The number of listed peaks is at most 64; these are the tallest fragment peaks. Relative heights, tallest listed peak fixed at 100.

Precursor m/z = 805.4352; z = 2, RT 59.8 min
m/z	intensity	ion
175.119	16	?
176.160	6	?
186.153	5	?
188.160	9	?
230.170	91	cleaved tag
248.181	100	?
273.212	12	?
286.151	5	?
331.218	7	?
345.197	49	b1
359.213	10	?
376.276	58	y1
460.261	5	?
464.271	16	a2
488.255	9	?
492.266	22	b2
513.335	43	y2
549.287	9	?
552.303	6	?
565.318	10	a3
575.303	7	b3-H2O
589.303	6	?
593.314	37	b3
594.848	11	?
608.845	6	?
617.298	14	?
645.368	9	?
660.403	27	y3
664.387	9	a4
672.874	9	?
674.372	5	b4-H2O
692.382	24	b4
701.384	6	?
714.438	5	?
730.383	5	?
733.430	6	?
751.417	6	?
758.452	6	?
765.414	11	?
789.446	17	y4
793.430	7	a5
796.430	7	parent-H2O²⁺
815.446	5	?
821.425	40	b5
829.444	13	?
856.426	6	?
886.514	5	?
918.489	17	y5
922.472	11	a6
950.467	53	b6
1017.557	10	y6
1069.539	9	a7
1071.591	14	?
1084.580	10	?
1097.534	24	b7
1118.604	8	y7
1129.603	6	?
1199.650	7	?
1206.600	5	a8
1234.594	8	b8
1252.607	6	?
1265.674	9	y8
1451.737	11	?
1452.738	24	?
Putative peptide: [TMT6plex]-DFTVEEFHK[TMT6plex] (confidence 99%)
Formula: C69[13C]8H114N14[15N]2O21 | Theoretical neutral mass: 1608.8554 Da | Backbone bonds with an ion: 8 of 8 | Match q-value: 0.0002 | Protein match: Tiggrin (Tig, Q9VMD9) | Species: Drosophila melanogaster | Residues the ladder does not order: none

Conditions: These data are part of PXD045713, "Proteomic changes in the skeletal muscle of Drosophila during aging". Taxon: Drosophila melanogaster. Protease for the digest: trypsin. Run on Orbitrap Fusion, fragmented with HCD.